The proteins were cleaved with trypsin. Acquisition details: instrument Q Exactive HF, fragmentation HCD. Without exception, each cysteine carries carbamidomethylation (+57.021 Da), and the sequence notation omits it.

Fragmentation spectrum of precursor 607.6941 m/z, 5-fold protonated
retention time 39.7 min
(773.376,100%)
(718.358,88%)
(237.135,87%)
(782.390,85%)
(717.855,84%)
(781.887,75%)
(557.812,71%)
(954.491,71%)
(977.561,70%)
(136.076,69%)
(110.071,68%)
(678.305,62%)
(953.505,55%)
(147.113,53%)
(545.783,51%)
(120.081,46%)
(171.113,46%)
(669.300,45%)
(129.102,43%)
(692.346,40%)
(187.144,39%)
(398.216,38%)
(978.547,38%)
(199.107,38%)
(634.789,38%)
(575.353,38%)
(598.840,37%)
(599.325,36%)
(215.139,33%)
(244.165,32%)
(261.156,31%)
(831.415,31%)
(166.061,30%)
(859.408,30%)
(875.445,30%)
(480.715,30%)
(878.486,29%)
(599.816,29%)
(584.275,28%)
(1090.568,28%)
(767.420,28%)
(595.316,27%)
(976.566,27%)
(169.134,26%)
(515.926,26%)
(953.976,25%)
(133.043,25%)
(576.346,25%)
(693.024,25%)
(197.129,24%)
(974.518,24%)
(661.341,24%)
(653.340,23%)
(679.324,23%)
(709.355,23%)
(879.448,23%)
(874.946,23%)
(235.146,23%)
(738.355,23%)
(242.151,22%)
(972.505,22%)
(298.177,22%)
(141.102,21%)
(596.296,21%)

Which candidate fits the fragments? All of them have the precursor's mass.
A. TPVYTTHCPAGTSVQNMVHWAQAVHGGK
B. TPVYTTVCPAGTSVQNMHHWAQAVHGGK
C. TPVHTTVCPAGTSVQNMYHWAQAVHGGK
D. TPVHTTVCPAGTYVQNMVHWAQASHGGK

A; TPVYTTHCPAGTSVQNMVHWAQAVHGGK. Counting the matched b and y ions gives 17 for A, 10 for B, 9 for C and 5 for D.

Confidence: 99%
Fragment matches: Imm-H 110.071; y1-H2O 129.102; Imm-C(cam) 133.043; Imm-Y 136.076; y1 147.113; internal PV-CO 169.134; a2 171.113; internal PV 197.129; b2 199.107; internal VH 237.135; y3 261.156; b3 298.177; y4 398.216; b8(2+) 480.715; y10(2+) 545.783; b11-H2O(2+) 584.275; y11(2+) 595.316; b12-H2O(2+) 634.789; b13-H2O(2+) 678.305; y20(3+) 692.346; y13-NH3(2+) 709.355; y13(2+) 717.855; y13(2+) 13C 718.358; y8 767.420; y14-NH3(2+) 773.376; y14(2+) 781.887; b7-H2O 782.390; y15(2+) 831.415; y16(2+) 874.946; y16(2+) 13C 875.445; y9 953.505; y18(2+) 953.976; y10 1090.568